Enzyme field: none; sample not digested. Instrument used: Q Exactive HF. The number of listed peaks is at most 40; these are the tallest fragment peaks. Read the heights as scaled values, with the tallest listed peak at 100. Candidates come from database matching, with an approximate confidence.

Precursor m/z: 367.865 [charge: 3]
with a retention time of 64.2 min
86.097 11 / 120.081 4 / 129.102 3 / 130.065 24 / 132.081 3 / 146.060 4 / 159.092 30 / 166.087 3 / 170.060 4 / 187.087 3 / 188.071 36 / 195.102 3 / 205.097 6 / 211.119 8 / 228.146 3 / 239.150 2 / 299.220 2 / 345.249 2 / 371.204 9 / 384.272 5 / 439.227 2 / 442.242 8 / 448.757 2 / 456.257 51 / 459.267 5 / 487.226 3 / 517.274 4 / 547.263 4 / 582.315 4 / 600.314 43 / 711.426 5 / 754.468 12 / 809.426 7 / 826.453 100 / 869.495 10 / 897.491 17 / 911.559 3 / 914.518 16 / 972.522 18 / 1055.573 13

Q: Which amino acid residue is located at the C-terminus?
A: Tryptophan, written W.

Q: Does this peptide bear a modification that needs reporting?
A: Negative.

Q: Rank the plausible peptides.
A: ARLDVRDAW (confidence 99%)

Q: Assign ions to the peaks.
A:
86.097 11 imm. L/I / 120.081 4 n/a / 129.102 3 n/a / 130.065 24 n/a / 132.081 3 n/a / 146.060 4 n/a / 159.092 30 imm. W / 166.087 3 n/a / 170.060 4 n/a / 187.087 3 y_1-H2O / 188.071 36 n/a / 195.102 3 n/a / 205.097 6 y_1 / 211.119 8 b_2-NH3 / 228.146 3 b_2 / 239.150 2 n/a / 299.220 2 n/a / 345.249 2 n/a / 371.204 9 internal-DVR / 384.272 5 n/a / 439.227 2 b_4-NH3 / 442.242 8 internal-VRDA / 448.757 2 n/a / 456.257 51 b_4 / 459.267 5 n/a / 487.226 3 n/a / 517.274 4 n/a / 547.263 4 y_4 / 582.315 4 n/a / 600.314 43 n/a / 711.426 5 b_6 / 754.468 12 n/a / 809.426 7 b_7-NH3 / 826.453 100 b_7 / 869.495 10 a_8 / 897.491 17 b_8 / 911.559 3 n/a / 914.518 16 n/a / 972.522 18 n/a / 1055.573 13 n/a